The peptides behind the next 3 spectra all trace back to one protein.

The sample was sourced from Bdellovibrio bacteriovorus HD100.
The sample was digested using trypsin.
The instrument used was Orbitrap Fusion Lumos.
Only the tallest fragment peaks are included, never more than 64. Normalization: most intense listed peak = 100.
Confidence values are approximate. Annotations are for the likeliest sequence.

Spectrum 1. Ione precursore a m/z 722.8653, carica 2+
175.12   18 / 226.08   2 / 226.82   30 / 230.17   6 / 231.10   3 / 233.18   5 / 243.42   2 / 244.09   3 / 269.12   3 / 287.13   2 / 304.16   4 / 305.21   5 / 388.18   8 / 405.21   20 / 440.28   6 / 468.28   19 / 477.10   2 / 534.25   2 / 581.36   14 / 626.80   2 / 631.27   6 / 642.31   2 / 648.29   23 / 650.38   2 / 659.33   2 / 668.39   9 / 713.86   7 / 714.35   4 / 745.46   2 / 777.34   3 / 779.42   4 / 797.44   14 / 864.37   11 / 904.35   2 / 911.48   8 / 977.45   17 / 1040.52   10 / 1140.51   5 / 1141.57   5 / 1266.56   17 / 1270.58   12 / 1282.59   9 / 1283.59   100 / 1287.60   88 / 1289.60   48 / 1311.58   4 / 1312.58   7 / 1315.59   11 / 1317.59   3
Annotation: y1 +R (175.12), y2 +E (304.16), y3 +T (405.21), y4 +E (534.25), y5 +N (648.29), y6 +E (777.34), y7 +S (864.37), y8 +L (977.45), b1 +[+304.2071]-Y (468.28), b2 +L (581.36), b3 +S (668.39), b4 +E (797.44), b5 +N (911.48), b6 +E (1040.52), b7 +T (1141.57), y2-NH3 (287.13), y3-NH3 (388.18), y5-NH3 (631.27), b3-H2O (650.38), b4-H2O (779.42), a1 (440.28), p-H2O++ (713.86), p-NH3++ (714.35), whole tag (305.21)
Call: [+304.2071]-YLSENETER, probability 99%

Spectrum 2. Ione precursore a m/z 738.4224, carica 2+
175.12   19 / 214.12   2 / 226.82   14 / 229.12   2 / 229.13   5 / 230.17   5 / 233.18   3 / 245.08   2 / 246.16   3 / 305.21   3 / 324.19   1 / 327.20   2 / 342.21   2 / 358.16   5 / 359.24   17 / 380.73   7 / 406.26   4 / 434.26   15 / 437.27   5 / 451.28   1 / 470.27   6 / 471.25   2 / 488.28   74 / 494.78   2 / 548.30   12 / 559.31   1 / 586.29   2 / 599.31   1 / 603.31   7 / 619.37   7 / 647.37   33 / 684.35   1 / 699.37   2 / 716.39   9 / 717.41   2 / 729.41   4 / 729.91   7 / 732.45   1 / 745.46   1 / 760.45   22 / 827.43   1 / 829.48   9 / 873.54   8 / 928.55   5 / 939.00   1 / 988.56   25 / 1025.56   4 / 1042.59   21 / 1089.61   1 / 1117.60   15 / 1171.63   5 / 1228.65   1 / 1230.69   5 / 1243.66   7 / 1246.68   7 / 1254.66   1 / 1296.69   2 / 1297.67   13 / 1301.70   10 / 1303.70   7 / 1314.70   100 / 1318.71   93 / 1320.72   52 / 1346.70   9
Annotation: y1 +R (175.12), y2 +A (246.16), y3 +L (359.24), y4 +E (488.28), y5 +D (603.31), y6 +L (716.39), y7 +I (829.48), y8 +V (928.55), y9 +N (1042.59), b1 +[+304.2071]-E (434.26), b2 +N (548.30), b3 +V (647.37), b4 +I (760.45), b5 +L (873.54), b6 +D (988.56), b7 +E (1117.60), b8 +L (1230.69), y2-NH3 (229.13), y3-NH3 (342.21), y4-H2O (470.27), y4-NH3 (471.25), y5-NH3 (586.29), y6-NH3 (699.37), y9-NH3 (1025.56), a1 (406.26), a3 (619.37), a4 (732.45), a7 (1089.61), p-H2O++ (729.41), p-NH3++ (729.91), internal NV (214.12), internal LD (229.12), internal DE (245.08), internal NVI (327.20), internal LDE (358.16), whole tag (305.21)
Call: [+304.2071]-ENVILDELAR, probability 99%

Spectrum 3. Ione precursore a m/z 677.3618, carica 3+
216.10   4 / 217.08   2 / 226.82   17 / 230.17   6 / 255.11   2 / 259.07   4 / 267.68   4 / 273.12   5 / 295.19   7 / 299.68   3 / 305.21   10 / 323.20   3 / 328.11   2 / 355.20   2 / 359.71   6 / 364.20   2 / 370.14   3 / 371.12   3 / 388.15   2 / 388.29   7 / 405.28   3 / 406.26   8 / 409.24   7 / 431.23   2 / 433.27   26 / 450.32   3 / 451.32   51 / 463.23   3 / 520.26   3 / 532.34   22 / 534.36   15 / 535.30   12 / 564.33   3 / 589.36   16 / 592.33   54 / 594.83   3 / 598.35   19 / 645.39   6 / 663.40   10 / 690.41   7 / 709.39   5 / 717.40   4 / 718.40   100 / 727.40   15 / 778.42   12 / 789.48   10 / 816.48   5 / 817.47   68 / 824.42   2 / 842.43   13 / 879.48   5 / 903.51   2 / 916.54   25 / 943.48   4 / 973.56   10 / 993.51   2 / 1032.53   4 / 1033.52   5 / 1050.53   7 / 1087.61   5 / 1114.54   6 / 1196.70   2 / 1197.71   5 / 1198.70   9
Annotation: y1 +K[+304.2071] (451.32), y2 +M[+15.9949] (598.35), y2++ (299.68), y3 +E (727.40), y3++ (364.20), y4 +D (842.43), y5 +T (943.48), y7 +GN (1114.54), b1 +[+304.2071]-Q (433.27), b2 +V (532.34), b3 +G (589.36), b4 +E (718.40), b5 +V (817.47), b6 +V (916.54), b7 +G (973.56), b8 +N (1087.61), y2-CH4SO (534.36), y2-CH4SO++ (267.68), y3-CH4SO (663.40), y3-H2O (709.39), y3-H2O++ (355.20), y4-CH4SO (778.42), y4-H2O (824.42), y5-CH4SO (879.48), y5-H2O++ (463.23), y6-CH4SO (993.51), y6-H2O++ (520.26), y7-CH4SO (1050.53), a1 (405.28), a4 (690.41), a5 (789.48), internal NT (216.10), internal TD (217.08), internal GNT-H2O (255.11), internal GNT (273.12), internal GNTD (388.15), whole tag (305.21)
Call: [+304.2071]-QVGEVVGNTDEM[+15.9949]K[+304.2071], probability 99%

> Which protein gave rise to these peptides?
Uncharacterized protein (Bd1687, Q6MME7).

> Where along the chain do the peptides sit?
YLSENETER (33-41), QVGEVVGNTDEMK (82-94), ENVILDELAR (174-183).

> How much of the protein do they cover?
12% of the protein: 32 of 272 residues.